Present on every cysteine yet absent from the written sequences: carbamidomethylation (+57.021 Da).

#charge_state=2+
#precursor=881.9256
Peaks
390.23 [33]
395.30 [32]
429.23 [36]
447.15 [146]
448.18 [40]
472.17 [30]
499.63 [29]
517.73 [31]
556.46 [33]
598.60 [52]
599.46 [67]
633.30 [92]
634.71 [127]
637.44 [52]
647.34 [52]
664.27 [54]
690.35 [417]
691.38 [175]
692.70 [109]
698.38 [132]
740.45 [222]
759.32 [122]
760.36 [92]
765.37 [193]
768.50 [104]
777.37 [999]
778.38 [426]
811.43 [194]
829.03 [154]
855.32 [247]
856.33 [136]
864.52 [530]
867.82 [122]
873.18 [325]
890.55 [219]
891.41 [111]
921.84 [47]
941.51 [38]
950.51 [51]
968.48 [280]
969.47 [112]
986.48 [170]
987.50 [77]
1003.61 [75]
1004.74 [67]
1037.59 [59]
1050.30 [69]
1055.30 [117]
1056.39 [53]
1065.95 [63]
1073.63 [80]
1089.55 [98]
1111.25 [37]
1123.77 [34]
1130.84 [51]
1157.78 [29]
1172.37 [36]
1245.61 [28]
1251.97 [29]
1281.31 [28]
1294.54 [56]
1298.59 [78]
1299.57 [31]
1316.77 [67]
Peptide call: [+42.0106]-M[+15.9949]SLQKLMEPEAGTNR (high, 95%)
Cleavages seen: 4 of 14
Stretches of unproven order: M1-L6, E8-P9, E10-A11, G12-R15
Ion assignments: [(855.32, "y8-H2O+"), (890.55, "b7+"), (986.48, "y9-H2O+"), (447.15, "y4+"), (856.33, "y8-H2O+ isotope"), (759.32, "b6+"), (891.41, "b7+ isotope"), (1298.59, "b11-H2O+"), (987.50, "y9-H2O+ isotope"), (647.34, "y6+"), (448.18, "y4+ isotope"), (429.23, "y4-H2O+")]

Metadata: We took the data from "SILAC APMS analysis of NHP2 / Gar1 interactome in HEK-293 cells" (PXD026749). Taxon: Homo sapiens. Triple SILAC (K0R0 control, K4R6 GFP-NHP2, K8R10 GFP-GAR1) HEK293 Flp-In T-REx cells; GFP-Trap IP, pooled beads, SDS elution, SDS-PAGE, 10 gel slices, in-gel trypsin digestion; nanoLC-MS/MS on LTQ Orbitrap Elite with CID ion-trap MS/MS. The protease here was trypsin. The spectra were recorded on LTQ Orbitrap Elite. The fragment scans are low resolution (about ±0.5 m/z).